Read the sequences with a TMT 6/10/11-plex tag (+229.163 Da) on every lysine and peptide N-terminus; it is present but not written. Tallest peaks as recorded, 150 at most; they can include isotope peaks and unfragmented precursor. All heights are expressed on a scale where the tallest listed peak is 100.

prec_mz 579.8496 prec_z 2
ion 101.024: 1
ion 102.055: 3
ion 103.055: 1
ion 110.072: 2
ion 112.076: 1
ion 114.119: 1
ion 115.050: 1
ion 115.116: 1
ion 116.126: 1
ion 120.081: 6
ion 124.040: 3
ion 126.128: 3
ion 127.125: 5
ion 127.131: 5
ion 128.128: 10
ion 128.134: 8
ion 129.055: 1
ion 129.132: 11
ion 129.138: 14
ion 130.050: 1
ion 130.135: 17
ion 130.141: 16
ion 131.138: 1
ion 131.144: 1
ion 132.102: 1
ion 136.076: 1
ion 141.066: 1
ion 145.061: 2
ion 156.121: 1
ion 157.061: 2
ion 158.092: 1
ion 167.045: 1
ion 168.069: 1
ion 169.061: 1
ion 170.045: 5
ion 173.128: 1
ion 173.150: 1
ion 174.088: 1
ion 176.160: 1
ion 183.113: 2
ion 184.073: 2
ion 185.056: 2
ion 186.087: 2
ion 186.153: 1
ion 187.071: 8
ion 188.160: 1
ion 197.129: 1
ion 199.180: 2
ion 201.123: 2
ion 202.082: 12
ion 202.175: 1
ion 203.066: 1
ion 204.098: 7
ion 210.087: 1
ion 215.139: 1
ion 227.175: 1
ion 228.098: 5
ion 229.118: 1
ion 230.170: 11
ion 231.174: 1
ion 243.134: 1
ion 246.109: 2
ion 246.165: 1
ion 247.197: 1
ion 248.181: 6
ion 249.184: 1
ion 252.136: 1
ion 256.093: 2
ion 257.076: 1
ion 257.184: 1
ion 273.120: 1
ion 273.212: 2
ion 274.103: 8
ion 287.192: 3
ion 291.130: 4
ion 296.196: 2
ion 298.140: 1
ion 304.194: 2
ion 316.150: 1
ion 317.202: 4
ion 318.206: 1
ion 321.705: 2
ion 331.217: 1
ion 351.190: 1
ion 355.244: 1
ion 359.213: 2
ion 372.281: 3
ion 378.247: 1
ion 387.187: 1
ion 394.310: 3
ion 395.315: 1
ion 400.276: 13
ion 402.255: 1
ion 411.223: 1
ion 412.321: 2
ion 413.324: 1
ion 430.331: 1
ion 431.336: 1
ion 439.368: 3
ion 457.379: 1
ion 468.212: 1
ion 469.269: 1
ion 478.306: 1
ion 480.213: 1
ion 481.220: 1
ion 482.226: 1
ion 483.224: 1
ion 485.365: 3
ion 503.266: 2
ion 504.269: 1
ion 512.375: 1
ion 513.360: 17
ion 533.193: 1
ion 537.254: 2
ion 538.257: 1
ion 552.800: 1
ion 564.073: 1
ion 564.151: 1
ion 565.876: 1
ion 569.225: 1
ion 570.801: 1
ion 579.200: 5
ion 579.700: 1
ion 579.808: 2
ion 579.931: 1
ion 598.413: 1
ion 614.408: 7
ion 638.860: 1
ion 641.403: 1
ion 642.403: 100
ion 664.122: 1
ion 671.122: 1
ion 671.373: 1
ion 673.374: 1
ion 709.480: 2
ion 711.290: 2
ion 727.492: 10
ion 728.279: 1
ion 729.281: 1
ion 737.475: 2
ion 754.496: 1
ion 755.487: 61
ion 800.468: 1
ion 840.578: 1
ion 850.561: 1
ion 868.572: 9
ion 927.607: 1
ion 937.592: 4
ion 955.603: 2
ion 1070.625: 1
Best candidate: GLIEIISNA
Confidence: confident, 99%
Modifications: only the fixed ones; Calculated monoisotopic mass: 1157.6859 Da; Precursor error: -1.1 ppm; Bonds covered: 7 of 8; Organism: Homo sapiens; Measured neutral mass: 1157.685 Da; Cleavage: one end was not made by the enzyme; Order not fixed by the main ion series: N8-A9
Annotated peaks:
102.055	immonium E
126.128	reporter ion
127.125	reporter ion
127.131	reporter ion
128.128	reporter ion
128.134	reporter ion
129.132	reporter ion
129.138	reporter ion
130.135	reporter ion
130.141	reporter ion
131.138	reporter ion
131.144	reporter ion
173.128	IS-28 internal
174.088	SN-28 internal
183.113	IS-18 internal
184.073	SN-18 internal
186.087	y2-18
187.071	y2-17
199.180	LI-28 internal
201.123	IS internal
202.082	SN internal
204.098	y2
215.139	IE-28 internal
227.175	LI internal
230.170	cleaved tag
231.174	cleaved tag+i
243.134	IE internal
273.120	y3-18
274.103	y3-17
287.192	b1
291.130	y3
372.281	a2
387.187	y4-17
400.276	b2
485.365	a3
513.360	b3
614.408	a4
642.403	b4
727.492	a5
737.475	b5-18
755.487	b5
840.578	a6
850.561	b6-18
868.572	b6
927.607	a7
937.592	b7-18
955.603	b7

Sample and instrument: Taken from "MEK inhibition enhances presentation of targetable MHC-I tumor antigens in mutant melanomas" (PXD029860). The specimen is from Homo sapiens. MHC-I peptide immunoprecipitation from melanoma cell lines treated with MEK inhibitors (binimetinib or trametinib), multiplexed quantitative LC-MS/MS on Orbitrap Q Exactive HF-X or Orbitrap Exploris 480. Conditions of this sample: strain: SK-MEL-5; material: melanoma cells. Digestion protease: trypsin. Instrument = Orbitrap Exploris 480; fragmentation = HCD.